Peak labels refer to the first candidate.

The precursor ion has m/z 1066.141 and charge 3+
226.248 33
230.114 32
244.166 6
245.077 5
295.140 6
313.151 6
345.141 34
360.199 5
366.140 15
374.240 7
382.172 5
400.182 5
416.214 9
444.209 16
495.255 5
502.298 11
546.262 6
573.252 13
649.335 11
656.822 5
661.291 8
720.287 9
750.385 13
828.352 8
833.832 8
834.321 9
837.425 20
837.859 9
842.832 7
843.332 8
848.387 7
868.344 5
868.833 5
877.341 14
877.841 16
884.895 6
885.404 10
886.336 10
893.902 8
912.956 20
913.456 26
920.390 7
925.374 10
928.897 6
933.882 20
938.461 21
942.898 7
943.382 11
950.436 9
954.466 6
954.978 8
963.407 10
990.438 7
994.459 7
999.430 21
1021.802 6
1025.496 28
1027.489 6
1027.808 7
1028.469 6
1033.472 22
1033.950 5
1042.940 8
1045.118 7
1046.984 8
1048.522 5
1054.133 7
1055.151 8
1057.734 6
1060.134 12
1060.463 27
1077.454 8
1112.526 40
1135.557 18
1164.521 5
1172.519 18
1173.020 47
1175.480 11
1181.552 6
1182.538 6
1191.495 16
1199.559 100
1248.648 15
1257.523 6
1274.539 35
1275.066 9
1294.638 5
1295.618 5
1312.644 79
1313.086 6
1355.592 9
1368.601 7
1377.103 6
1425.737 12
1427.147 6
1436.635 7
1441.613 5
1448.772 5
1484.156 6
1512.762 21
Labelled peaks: 374.240: y3; 502.298: y4; 649.335: y5; 750.385: y6; 938.461: y8; 1025.496: y9; 1112.526: y10; 1199.559: y11; 1312.644: y12; 656.822: y12 2+; 1425.737: y13; 1512.762: y14; 912.956: y17 2+; 1377.103: y24 2+; 1484.156: y26 2+; 230.114: b2; 345.141: b3; 444.209: b4; 573.252: b5; 720.287: b6; 848.387: b7; 963.407: b8; 1077.454: b9; 1191.495: b10; 842.832: b14 2+; 942.898: b16 2+; 999.430: b17 2+; 1042.940: b18 2+; 1274.539: b23 2+; 1048.522: y10-CH4SO; 1135.557: y11-CH4SO; 1181.552: y11-H2O; 1182.538: y11-NH3; 1248.648: y12-CH4SO; 1294.638: y12-H2O; 1295.618: y12-NH3; 954.466: y18-H3PO4 2+; 994.459: y18-H2O 2+; 1368.601: y24-NH3 2+; 833.832: b14-H2O 2+; 834.321: b14-NH3 2+; 877.341: b15-H2O 2+; 877.841: b15-NH3 2+; 893.902: b16-H3PO4 2+; 933.882: b16-H2O 2+; 950.436: b17-H3PO4 2+; 1033.950: b18-H2O 2+; 416.214: a4; 1033.472: parent-H3PO4 3+; 1060.134: parent-H2O 3+; 295.140: PSQ-H2O internal; 313.151: PSQ internal; 400.182: PSQS internal; 843.332: b14 2+ isotope; 913.456: y17 2+ isotope; 1060.463: parent-H2O 3+ isotope
Hits:
1. TQDVEM(ox)KDNNT(ph)PSQSIISSSTSTM(ox)QNLK	98%
Modified residues: oxidation on M6, phosphorylation on T11 and oxidation on M24; Formula: C124H211N36O56PS2; Theoretical neutral mass: 3195.3949 Da; Intensity explained: 69%; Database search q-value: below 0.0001; Precursor neutral mass: 3195.401 Da; Residues whose order the peaks leave open: T1-Q2, P12-Q14, T21-S22, N26-K28

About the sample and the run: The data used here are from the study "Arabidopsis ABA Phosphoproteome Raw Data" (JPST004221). Organism(s): Arabidopsis thaliana. Phosphopeptides enriched by HAMMOC (hydroxy acid-modified metal oxide chromatography); label-free quantification by data-dependent acquisition on a Q Exactive. Sample details: strain: Col-0; genotype: wild type; material: shoot; treatment: abscisic acid (ABA); dose: 50 µM; time: 90 min; extract: phosphopeptide enrichment (HAMMOC). Digestion enzyme: trypsin. Instrument: Q Exactive; fragmentation: HCD.